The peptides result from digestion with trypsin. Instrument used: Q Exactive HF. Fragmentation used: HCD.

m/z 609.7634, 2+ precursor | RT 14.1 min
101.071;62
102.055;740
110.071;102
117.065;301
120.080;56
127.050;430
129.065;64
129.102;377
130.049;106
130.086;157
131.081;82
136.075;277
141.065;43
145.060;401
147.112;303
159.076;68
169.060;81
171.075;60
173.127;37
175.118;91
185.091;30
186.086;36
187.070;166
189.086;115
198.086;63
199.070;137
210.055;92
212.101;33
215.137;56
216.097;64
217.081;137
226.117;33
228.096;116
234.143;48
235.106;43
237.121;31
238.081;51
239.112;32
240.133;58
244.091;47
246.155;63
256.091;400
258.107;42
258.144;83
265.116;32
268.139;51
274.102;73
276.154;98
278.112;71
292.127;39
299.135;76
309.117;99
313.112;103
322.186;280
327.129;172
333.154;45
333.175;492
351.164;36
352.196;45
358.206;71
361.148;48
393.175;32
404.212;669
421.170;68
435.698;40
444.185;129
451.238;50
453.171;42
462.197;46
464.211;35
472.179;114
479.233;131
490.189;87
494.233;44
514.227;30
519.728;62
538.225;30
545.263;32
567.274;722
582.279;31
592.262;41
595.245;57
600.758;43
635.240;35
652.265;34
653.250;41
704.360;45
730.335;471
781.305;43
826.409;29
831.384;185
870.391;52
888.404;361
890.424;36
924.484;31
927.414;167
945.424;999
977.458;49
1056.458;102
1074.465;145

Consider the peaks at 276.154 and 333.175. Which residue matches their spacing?
A gap of 57.021 fits glycine (G), residue mass 57.021.

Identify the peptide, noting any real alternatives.
1. GSEGGTYYAGEK | 99%

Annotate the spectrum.
m/z 101.071: AG-28 internal
m/z 102.055: E immonium
m/z 117.065: a2
m/z 127.050: b2-18
m/z 129.065: AG internal
m/z 129.102: y1-18
m/z 130.086: y1-17
m/z 131.081: GT-28 internal
m/z 136.075: Y immonium
m/z 141.065: GT-18 internal
m/z 145.060: b2
m/z 147.112: y1
m/z 159.076: GT internal
m/z 169.060: EG-18 internal
m/z 187.070: EG internal
m/z 189.086: SE-28 internal
m/z 198.086: GGT-18 internal
m/z 199.070: SE-18 internal
m/z 216.097: GGT internal
m/z 217.081: SE internal
m/z 235.106: YA internal
m/z 237.121: TY-28 internal
m/z 244.091: EGG internal
m/z 256.091: b3-18
m/z 258.107: AGE internal
m/z 258.144: y2-18
m/z 265.116: TY internal
m/z 274.102: b3
m/z 276.154: y2
m/z 292.127: YAG internal
m/z 313.112: b4-18
m/z 333.175: y3
m/z 404.212: y4
m/z 421.170: YAGE internal
m/z 435.698: y8-18^2
m/z 464.211: y9-18^2
m/z 567.274: y5
m/z 600.758: precursor-18^2
m/z 730.335: y6
m/z 831.384: y7
m/z 870.391: y8-18
m/z 888.404: y8
m/z 927.414: y9-18
m/z 945.424: y9
m/z 1056.458: y10-18
m/z 1074.465: y10

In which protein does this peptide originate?
RNA-binding protein RO60 (LOC116296927, A0A6P8HZQ9, Actinia tenebrosa), residues 57 to 68.

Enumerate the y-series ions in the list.
y1, y2, y3, y4, y5, y6, y7, y8, y9 and y10.